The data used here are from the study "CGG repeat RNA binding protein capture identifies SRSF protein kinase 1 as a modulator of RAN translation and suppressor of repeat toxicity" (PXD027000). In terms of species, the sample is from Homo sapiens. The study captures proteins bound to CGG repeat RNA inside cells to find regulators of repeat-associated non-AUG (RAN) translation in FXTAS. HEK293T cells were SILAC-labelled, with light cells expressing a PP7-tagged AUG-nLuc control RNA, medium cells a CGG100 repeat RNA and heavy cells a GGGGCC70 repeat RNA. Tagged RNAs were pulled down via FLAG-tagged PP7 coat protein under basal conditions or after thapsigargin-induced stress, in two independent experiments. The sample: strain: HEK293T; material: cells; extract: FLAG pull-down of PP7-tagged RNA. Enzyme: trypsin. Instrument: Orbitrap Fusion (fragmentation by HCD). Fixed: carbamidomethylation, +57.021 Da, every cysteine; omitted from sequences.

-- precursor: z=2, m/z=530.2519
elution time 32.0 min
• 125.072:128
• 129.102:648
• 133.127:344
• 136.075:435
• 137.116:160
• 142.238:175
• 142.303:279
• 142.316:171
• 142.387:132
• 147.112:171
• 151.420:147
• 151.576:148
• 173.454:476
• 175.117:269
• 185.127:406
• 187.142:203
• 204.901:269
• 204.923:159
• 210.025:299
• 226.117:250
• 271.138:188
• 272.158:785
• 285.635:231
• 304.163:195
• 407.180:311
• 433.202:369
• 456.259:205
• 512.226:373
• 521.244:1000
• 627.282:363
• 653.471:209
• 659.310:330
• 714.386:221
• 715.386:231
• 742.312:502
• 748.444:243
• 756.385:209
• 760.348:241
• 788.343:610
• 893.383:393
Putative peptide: R[Label:13C(6)15N(4)]FTDEESR[Label:13C(6)15N(4)]
Posterior probability: 98%
Modifications: a heavy SILAC label on R1 and a heavy SILAC label on R8; Calculated monoisotopic mass: 1058.4896 Da; Intensity explained: 33%; Backbone bonds with an ion: 4 of 7; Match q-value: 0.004; Source protein: Bcl-2-associated transcription factor 1 (BCLAF1, Q9NYF8); Protein positions: 339-346; Taxon: Homo sapiens; Measured neutral mass: 1058.489 Da
Assigned peaks: 185.127 y1, 272.158 y2, 512.226 y4-H2O, 521.244 precursor-H2O++, 659.310 b5, 760.348 a6, 788.343 b6, 893.383 y7